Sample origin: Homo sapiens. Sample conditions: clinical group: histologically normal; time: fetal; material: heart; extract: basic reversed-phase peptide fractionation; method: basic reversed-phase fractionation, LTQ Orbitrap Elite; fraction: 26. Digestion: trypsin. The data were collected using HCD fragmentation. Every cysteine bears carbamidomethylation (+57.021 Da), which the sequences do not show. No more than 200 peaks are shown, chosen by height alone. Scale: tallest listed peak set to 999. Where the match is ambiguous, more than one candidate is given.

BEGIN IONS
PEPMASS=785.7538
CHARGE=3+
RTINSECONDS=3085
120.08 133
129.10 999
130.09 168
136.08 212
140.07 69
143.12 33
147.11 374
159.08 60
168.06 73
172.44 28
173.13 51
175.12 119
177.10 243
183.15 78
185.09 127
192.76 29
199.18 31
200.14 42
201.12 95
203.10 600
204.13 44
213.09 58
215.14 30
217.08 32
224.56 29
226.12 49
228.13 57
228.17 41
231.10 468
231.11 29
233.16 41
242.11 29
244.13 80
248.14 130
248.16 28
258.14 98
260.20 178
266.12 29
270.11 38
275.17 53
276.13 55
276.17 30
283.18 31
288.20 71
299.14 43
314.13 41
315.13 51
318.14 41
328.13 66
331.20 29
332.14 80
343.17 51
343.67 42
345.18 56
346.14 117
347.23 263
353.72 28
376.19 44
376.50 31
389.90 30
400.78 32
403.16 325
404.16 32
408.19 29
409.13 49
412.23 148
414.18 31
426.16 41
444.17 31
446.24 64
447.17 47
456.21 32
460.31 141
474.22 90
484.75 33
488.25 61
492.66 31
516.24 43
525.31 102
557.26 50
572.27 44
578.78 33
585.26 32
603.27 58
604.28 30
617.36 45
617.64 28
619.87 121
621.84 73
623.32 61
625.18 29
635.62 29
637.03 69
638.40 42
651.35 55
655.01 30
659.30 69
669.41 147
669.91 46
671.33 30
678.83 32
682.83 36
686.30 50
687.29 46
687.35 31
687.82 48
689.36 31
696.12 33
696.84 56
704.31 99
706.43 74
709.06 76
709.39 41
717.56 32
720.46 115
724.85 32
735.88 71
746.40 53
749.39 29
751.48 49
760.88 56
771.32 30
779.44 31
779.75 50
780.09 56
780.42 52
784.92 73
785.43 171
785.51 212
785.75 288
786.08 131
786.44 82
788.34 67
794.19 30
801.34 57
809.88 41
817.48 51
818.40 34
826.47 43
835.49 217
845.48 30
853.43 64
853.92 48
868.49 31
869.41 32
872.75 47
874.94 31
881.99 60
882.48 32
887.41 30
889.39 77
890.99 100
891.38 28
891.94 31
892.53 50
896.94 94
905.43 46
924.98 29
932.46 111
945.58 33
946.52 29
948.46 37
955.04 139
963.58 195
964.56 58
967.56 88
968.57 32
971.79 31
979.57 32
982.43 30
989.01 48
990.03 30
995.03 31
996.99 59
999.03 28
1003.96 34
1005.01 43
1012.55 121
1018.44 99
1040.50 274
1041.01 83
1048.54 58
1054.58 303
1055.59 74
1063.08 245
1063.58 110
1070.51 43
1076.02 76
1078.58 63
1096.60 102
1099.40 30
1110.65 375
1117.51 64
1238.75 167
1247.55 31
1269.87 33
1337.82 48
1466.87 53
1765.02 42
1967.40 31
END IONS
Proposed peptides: {"TETDKENAEVKFKDFLLSLK": "firm"}
Calculated monoisotopic mass: 2354.2369 Da
Explained intensity: 51%
Protein match: Kinectin (KTN1, Q86UP2)
Location: 273-292
Protein's organism: Homo sapiens
Observed mass: 2354.240 Da
Explained peaks: 120.08 -> imm. F, 129.10 -> y1-H2O, 130.09 -> y1-NH3, 147.11 -> y1, 173.13 -> internal-LS-CO, 201.12 -> internal-LS, 203.10 -> a2, 213.09 -> b2-H2O, 217.08 -> internal-TD, 228.17 -> internal-VK, 231.10 -> b2, 244.13 -> internal-DK, 258.14 -> internal-KE, 260.20 -> y2, 276.17 -> internal-KF, 314.13 -> b3-H2O, 315.13 -> internal-ENA, 332.14 -> b3, 345.18 -> internal-TDK, 347.23 -> y3, 376.19 -> internal-DFL, 444.17 -> internal-ENAE, 447.17 -> b4, 460.31 -> y4, 474.22 -> internal-ETDK, 557.26 -> b5-H2O, 619.87 -> y10²⁺, 669.41 -> y11²⁺, 669.91 -> y11²⁺+i, 686.30 -> b6-H2O, 687.82 -> b12-H2O²⁺, 696.84 -> b12²⁺, 704.31 -> b6, 709.06 -> y18³⁺, 709.39 -> y18³⁺+i, 720.46 -> y6, 760.88 -> b13²⁺, 779.75 -> p-H2O³⁺, 780.09 -> p-H2O³⁺+i, 780.42 -> p-H2O³⁺+2i, 785.75 -> p³⁺, 786.08 -> p³⁺+i, 809.88 -> b14-NH3²⁺, 817.48 -> y7-H2O, 818.40 -> b14²⁺, 826.47 -> y14²⁺, 835.49 -> y7, 881.99 -> y15-H2O²⁺, 882.48 -> y15-NH3²⁺, 889.39 -> b8, 890.99 -> y15²⁺, 891.94 -> b15²⁺, 945.58 -> y8-H2O, 948.46 -> b16²⁺, 955.04 -> y16²⁺, 963.58 -> y8, 1005.01 -> b17²⁺, 1012.55 -> y17²⁺, 1018.44 -> b9, 1048.54 -> b18²⁺, 1063.08 -> y18²⁺, 1063.58 -> y18²⁺+i, 1110.65 -> y9, 1117.51 -> b10, 1238.75 -> y10, 1337.82 -> y11